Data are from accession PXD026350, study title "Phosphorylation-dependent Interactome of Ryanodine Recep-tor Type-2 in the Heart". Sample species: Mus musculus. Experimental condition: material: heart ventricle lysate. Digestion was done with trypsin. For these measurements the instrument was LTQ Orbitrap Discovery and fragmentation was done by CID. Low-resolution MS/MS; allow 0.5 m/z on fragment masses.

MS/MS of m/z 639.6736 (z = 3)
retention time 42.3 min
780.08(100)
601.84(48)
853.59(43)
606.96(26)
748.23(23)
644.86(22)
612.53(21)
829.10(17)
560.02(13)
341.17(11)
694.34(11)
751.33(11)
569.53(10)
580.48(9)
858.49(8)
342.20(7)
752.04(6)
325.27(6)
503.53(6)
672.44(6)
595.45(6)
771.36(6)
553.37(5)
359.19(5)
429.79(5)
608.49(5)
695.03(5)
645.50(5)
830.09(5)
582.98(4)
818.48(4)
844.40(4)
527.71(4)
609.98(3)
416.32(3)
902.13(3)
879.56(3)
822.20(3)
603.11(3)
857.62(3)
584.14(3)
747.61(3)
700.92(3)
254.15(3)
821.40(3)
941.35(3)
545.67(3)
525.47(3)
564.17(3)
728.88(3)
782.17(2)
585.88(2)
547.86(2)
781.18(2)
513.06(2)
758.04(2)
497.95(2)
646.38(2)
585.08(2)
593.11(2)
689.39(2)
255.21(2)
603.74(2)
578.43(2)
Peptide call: NPFGNVGLLM(ox)GEAGKQLR
Posterior probability: 99%
Close rivals: -
PTMs: oxidation on M10; Calculated monoisotopic mass: 1915.9938 Da; Mass error: +2.7 ppm; From protein: Very long-chain specific acyl-CoA dehydrogenase, mitochondrial (Acadvl, P50544); Protein positions: 494-511
Fragment assignments: 780.08: y15^2+; 601.84: y17^3+; 853.59: y16^2+; 644.86: y12^2+; 560.02: y10^2+; 341.17: b3-18; 694.34: y13^2+; 751.33: y14^2+ or b15^2+; 569.53: y16^3+; 858.49: y8; 672.44: y6; 359.19: b3